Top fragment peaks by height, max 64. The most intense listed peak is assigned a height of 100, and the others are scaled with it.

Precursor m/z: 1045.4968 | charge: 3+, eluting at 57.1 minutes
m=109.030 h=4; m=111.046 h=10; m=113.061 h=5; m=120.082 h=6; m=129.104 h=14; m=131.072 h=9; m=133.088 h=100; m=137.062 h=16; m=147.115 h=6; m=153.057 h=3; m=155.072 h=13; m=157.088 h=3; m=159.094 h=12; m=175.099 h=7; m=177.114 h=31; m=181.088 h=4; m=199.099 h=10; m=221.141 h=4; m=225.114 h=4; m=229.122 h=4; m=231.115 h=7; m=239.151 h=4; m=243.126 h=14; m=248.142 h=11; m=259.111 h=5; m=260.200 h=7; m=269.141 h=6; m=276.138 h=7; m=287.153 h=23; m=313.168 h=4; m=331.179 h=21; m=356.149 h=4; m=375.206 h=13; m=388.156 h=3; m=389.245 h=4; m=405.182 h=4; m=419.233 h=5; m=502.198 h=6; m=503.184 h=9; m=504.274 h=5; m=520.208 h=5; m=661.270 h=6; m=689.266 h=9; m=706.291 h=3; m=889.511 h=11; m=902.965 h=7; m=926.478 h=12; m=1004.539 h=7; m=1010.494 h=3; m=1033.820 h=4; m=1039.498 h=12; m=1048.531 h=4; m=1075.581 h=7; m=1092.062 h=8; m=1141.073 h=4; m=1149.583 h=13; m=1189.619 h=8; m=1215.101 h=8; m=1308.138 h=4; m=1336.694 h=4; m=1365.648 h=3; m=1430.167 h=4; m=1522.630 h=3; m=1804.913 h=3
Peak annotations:
  120.082 imm F
  129.104 y1-18
  147.115 y1
  159.094 imm W
  248.142 a2
  259.111 b2-17
  260.200 y2
  276.138 b2
  356.149 internal PEE
  375.206 internal LFN
  388.156 b3-17
  389.245 y3
  405.182 b3
  502.198 b4-18
  503.184 b4-17
  504.274 y4
  520.208 b4
  689.266 b5-17
  706.291 b5
  889.511 y8
  902.965 y16^2
  1004.539 y9
  1039.498 parent-18^3
  1075.581 y10
  1092.062 y19^2
  1141.073 y20-17^2
  1149.583 y20^2
  1189.619 y11
  1215.101 y21^2
  1308.138 y22^2
  1336.694 y12
  1365.648 y23^2
  1430.167 y24^2
  1804.913 y16
Possible identities:
- QFEDWMN[+0.9840]SYKPEELFNADGSLKDELK: 98%
Modifications: deamidation on N7 | Elemental formula: C140H204N32O48S | Monoisotopic mass: 3133.4226 Da | Intensity explained: 41% | Backbone bonds with an ion: 16 of 25 | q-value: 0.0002 | Precursor neutral mass: 3133.469 Da | Residues the ladder does not order: Q1-F2, S8-K10, P11-L14, G19-K22

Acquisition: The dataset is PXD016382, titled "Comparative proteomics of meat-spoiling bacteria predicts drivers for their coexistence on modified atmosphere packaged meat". Cells lysed in 8 M urea by bead beating, reduced (DTT), alkylated (chloroacetamide), trypsin digested, desalted; nanoLC C18 50 min gradient on Q Exactive HF-X, DDA, HCD, positive mode, label-free quantification. Digestion: trypsin. Instrument = Q Exactive HF-X; fragmentation = HCD.